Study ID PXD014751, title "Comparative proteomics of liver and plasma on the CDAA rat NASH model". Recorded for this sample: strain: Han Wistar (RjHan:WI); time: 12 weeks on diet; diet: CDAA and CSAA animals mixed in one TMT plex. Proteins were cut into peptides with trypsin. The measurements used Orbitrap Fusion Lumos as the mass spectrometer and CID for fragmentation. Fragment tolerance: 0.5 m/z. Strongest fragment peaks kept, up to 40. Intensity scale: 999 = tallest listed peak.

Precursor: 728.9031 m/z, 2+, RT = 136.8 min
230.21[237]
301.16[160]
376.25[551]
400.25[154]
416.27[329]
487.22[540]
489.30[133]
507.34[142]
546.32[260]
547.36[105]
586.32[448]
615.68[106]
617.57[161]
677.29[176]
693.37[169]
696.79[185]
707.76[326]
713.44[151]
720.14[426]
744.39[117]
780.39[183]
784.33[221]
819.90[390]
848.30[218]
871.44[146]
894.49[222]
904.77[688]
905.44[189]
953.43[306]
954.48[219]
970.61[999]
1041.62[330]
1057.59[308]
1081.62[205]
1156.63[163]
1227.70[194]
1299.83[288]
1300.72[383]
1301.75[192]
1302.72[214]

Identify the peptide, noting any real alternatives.
[+229.1629]-AVYNSWMK[+229.1629] (99%)

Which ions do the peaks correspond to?
y1 +K[+229.1629] at 376.25 | y2 +M at 507.34 | y3 +W at 693.37 | y4 +S at 780.39 | y5 +N at 894.49 | y6 +Y at 1057.59 | y7 +V at 1156.63 | b1 +[+229.1629]-A at 301.16 | b2 +V at 400.25 | b4 +YN at 677.29 | b7 +SWM at 1081.62 | y2-18 at 489.30 | prec-18^2 at 720.14